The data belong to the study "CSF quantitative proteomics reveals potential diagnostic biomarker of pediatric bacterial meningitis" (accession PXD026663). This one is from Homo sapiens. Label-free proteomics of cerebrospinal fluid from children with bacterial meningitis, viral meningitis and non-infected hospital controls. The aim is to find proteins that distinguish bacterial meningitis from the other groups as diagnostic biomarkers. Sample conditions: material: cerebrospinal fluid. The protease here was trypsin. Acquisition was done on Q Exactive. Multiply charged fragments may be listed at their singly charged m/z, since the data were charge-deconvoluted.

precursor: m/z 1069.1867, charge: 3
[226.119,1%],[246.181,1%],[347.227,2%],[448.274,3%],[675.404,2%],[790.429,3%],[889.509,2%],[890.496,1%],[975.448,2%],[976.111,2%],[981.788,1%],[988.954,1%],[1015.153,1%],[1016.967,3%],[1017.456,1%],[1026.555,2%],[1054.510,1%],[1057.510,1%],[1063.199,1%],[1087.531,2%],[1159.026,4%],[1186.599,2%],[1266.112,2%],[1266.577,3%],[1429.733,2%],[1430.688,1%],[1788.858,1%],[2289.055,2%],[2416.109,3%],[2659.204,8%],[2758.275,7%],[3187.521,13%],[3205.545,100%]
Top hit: (cam)-GKWERPFEVKDTEEEDFHVDQVTTVK (moderate, 65%); GK(cam)WERPFEVKDTEEEDFHVDQVTTVK (very low, 5%)
What each peak is (top candidate): 226.119 -> b(2)-NH3; 246.181 -> y(2); 347.227 -> y(3); 448.274 -> y(4); 675.404 -> y(6); 790.429 -> y(7); 889.509 -> y(8); 1016.967 -> b(16)++; 1026.555 -> y(9); 1087.531 -> b(8); 1159.026 -> b(18)++; 1186.599 -> b(9); 1429.733 -> b(11); 1788.858 -> b(14); 2416.109 -> b(19); 2659.204 -> b(21); 2758.275 -> b(22); 3205.545 -> precursor